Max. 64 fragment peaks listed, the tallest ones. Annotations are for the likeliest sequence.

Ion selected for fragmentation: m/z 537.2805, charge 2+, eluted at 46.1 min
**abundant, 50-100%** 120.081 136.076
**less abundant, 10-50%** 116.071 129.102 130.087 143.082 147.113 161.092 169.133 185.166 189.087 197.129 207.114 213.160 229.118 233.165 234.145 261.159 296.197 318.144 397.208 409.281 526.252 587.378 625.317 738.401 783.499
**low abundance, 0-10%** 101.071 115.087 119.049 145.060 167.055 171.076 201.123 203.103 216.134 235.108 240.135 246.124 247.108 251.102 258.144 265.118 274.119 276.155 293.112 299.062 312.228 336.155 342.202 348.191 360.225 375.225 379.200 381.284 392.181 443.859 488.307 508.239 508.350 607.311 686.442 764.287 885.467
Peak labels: y1 +K (147.113), y2 +S (234.145), y3 +Y (397.208), y4 +E (526.252), y5 +V (625.317), y6 +L (738.401), y7 +F (885.467), b2 +TS (189.087), b3 +F (336.155), y1-H2O (129.102), y1-NH3 (130.087), y2-H2O (216.134), y3-H2O (379.200), y4-H2O (508.239), y5-H2O (607.311), b2-H2O (171.076), b3-H2O (318.144), a2 (161.092), LV-CO internal (185.166), VE-CO internal (201.123), SF-CO internal (207.114), LV internal (213.160), VE internal (229.118), FL-CO internal (233.165), SF internal (235.108), YS internal (251.102), FL internal (261.159), EY-CO internal (265.118), EY internal (293.112), LVE internal (342.202), SFL internal (348.191), VEY internal (392.181), imm F (120.081), imm Y (136.076)
Interpretation: TSFLVEYSK (99%)
Calculated monoisotopic mass: 1072.5441 Da; Share of listed intensity explained: 74%; Backbone bonds with an ion: 7 of 8; Source protein: Outer membrane protein (FUT82_11225, A0A0B7GUJ8); Neutral mass: 1072.546 Da; Order taken from the database: T1-S2
Probably co-isolated: GAYPVVLVEK, charge 2, m/z 537.81; its peaks: y2 (276.155), y3 (375.225), y4 (488.307), y5 (587.378), y6 (686.442), y7 (783.499)

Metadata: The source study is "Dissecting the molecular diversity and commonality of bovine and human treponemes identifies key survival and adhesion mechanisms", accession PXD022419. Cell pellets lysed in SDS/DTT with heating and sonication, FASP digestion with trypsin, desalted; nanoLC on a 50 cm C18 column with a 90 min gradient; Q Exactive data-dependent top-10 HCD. Recorded for this sample: material: cell pellet. Protease for the digest: trypsin. Instrument used: Q Exactive.